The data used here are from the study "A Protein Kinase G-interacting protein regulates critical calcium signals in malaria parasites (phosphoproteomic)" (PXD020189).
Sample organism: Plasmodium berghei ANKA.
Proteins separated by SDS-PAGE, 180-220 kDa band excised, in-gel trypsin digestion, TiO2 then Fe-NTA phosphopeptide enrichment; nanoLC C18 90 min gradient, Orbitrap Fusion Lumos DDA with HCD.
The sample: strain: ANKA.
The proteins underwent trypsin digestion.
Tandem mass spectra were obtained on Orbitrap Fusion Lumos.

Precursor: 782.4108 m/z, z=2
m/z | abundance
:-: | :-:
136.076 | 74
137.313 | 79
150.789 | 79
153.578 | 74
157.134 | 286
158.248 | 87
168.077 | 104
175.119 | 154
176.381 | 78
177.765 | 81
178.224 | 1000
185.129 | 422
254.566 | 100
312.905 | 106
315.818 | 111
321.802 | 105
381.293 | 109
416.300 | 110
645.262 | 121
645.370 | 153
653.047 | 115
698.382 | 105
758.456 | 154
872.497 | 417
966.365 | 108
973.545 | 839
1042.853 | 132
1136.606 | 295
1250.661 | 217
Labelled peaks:
  175.119 y1+
  416.300 y3+
  645.370 y5+
  758.456 y6+
  872.497 y7+
  973.545 y8+
  1136.606 y9+
  1250.661 y10+
  185.129 b2+
  157.134 a2+
  136.076 immonium Y
Best candidate: ALENYTNINDIKR
Assignment confidence: 99%
Runners-up: none in contention
Explained intensity: 54%
Bonds covered: 9 of 12
Protein: Clathrin heavy chain (PBANKA_1434700, A0A509ARS1)
Position in protein: 733-745
Taxon: Plasmodium berghei
Order taken from the database: A1-L2, N9-D10, I11-K12